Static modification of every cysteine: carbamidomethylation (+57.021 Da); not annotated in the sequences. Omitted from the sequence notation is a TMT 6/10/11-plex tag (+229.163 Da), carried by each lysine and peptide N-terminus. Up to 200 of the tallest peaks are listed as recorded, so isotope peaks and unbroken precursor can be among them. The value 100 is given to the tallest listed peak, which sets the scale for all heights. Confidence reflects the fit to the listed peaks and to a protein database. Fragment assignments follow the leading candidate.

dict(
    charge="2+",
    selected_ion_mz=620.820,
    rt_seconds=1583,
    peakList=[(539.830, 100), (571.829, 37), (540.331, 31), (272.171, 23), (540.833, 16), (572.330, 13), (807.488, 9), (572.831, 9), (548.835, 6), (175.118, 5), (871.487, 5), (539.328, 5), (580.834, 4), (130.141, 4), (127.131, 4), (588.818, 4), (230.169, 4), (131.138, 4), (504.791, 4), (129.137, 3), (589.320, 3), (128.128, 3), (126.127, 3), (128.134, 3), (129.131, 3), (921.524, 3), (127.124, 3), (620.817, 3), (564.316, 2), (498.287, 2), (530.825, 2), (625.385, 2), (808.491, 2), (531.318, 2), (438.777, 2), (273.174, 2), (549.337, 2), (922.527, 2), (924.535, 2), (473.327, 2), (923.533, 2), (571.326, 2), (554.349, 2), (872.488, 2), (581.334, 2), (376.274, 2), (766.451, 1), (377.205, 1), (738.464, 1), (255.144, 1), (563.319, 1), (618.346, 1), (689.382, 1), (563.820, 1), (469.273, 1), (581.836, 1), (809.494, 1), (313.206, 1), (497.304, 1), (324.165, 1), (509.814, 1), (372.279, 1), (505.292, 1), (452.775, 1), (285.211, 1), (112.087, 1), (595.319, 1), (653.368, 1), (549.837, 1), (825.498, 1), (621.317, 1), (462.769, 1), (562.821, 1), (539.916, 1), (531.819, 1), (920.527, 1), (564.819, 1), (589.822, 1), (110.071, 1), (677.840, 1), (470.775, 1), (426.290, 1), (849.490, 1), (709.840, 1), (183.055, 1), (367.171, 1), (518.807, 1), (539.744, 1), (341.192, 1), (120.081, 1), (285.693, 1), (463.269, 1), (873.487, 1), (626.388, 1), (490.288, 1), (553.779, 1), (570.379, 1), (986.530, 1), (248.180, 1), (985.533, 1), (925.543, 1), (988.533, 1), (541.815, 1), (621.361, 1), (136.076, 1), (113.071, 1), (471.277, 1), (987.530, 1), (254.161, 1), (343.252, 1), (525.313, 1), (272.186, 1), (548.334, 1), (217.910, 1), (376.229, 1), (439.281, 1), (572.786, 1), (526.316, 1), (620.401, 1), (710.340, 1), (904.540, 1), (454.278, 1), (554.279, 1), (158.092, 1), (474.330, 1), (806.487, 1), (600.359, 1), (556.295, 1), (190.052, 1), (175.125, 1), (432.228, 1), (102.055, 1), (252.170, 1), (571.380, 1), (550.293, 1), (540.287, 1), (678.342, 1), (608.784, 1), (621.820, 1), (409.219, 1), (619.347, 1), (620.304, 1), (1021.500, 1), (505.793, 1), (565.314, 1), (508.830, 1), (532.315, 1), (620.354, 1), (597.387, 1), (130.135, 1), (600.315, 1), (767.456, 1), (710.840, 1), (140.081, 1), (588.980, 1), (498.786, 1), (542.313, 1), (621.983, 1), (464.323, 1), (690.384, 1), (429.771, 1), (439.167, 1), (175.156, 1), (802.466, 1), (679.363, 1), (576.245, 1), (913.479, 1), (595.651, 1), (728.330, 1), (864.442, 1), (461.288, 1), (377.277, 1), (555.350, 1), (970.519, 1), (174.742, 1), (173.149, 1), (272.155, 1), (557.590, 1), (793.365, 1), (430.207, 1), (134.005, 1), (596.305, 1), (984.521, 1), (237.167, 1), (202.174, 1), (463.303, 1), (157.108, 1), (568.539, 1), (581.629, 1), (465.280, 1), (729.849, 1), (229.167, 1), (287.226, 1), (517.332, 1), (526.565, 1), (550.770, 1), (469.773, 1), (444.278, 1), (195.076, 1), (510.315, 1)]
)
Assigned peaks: 175.118 is y1 +R; 272.171 is y2 +P; 439.167 is y3 +S[+79.9663]; 377.205 is b1 +M[+15.9949]; 490.288 is b2 +L; 618.346 is b3 +Q; 689.382 is b4 +A; 802.466 is b5 +I; 157.108 is y1-18; 158.092 is y1-17; 254.161 is y2-18; 255.144 is y2-17; 341.192 is y3-98; 454.278 is y4-98; 525.313 is y5-98; 653.368 is y6-98; 367.171 is y6-18^2; 766.451 is y7-98; 426.290 is b2-64; 554.349 is b3-64; 625.385 is b4-64; 738.464 is b5-64; 871.487 is b6-98; 571.829 is precursor-98^2; 588.818 is precursor-64^2; 620.817 is precursor^2; 112.087 is R-17 immonium; 230.169 is tag ion; 126.127 is reporter; 127.124 is reporter; 127.131 is reporter; 128.128 is reporter; 128.134 is reporter; 129.131 is reporter; 129.137 is reporter; 130.135 is reporter; 130.141 is reporter; 131.138 is reporter; 273.174 is y2 iso1; 555.350 is b3-64 iso1; 572.330 is precursor-98^2 iso1; 572.831 is precursor-98^2 iso2; 589.320 is precursor-64^2 iso1; 589.822 is precursor-64^2 iso2; 619.347 is b3 iso1; 621.317 is precursor^2 iso1; 621.820 is precursor^2 iso2; 626.388 is b4-64 iso1; 690.384 is b4 iso1; 767.456 is y7-98 iso1; 872.488 is b6-98 iso1; 873.487 is b6-98 iso2
Proposed peptide: M[+15.9949]LQAIS[+79.9663]PR
Match confidence: 0.99
Chemical formula: C47[13C]4H91N13[15N]O17PS | Calculated monoisotopic mass: 1239.6250 Da | Backbone bonds with an ion: 7 of 7 | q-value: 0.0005 | Precursor neutral mass: 1239.625 Da | Order not fixed by the main ion series: none

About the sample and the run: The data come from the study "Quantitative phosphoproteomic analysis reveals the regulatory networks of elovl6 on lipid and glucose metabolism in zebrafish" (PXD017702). Taxonomy: Danio rerio. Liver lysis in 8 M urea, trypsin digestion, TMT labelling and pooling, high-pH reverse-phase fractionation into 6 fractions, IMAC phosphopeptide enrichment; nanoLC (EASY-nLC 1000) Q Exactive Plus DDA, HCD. Protease used: trypsin. Peptides were fragmented with HCD and the spectra were recorded on Q Exactive Plus.